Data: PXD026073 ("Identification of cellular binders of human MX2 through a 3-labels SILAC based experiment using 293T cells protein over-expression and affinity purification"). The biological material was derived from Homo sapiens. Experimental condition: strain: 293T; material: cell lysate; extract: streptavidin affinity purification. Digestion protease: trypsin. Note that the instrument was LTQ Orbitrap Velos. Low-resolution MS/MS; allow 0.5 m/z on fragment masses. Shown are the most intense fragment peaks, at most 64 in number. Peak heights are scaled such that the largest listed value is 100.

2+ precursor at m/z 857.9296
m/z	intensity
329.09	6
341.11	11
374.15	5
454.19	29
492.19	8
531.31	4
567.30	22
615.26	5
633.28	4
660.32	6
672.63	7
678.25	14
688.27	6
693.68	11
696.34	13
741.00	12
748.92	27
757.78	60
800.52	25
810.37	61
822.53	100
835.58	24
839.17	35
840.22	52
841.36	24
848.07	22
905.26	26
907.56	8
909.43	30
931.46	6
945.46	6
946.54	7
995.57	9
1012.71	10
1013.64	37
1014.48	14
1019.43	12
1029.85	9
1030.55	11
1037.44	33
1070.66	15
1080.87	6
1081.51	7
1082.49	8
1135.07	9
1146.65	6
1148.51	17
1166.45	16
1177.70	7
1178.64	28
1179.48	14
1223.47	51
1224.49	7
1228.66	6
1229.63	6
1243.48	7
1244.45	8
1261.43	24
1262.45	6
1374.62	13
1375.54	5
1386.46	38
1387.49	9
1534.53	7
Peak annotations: 341.11 is y2; 454.19 is y3; 567.30 is y4; 696.34 is y5; 810.37 is y6; 909.43 is y7; 1037.44 is y8; 1166.45 is y9; 1223.47 is y10; 1386.46 is y11; 693.68 is y11²⁺; 757.78 is y12²⁺; 329.09 is b3; 492.19 is b4; 678.25 is b6; 905.26 is b8; 1261.43 is b11; 1374.62 is b12; 1534.53 is b13; 748.92 is y12-H2O²⁺; 660.32 is b6-H2O; 1243.48 is b11-H2O; 1244.45 is b11-NH3; 1019.43 is b9 or y8-H2O; 1148.51 is b10 or y9-H2O; 1224.49 is y10 iso1; 1262.45 is b11 iso1; 1375.54 is b12 iso1; 1387.49 is y11 iso1
Peptide candidates: {"SLQYGEQVNEILC[+57.0215]R[+6.0201]": 0.99}
Modified residues: carbamidomethylation on C13 and a heavy SILAC label on R14
Formula: C66[13C]6H117N21O25S
Share of listed intensity explained: 51%
Bonds covered: 12 of 13
Species: Homo sapiens
Observed mass: 1713.845 Da
Order not fixed by the main ion series: S1-L2